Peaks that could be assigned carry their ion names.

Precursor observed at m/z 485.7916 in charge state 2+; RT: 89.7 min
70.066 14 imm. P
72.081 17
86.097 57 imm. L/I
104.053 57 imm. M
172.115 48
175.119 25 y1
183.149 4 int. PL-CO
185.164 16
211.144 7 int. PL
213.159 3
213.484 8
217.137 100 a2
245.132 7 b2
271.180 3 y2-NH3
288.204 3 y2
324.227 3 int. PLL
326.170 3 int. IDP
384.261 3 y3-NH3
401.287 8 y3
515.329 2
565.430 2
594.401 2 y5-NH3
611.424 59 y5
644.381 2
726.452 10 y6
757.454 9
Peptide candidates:
- MIDPLLLR | 99%
Modifications: none | Elemental formula: C44H79N11O11S | Monoisotopic mass: 969.5681 Da | Mass error: +0.5 ppm | Neutral mass: 969.569 Da | Order not shown by the fragments: M1-I2, P4-L5

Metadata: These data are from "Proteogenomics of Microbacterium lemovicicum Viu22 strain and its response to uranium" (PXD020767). The sample analysed here came from Microbacterium sp. LEw-1055. Experimental condition: strain: Viu22. Cleaved with trypsin. The mass spectrometer was Q Exactive HF.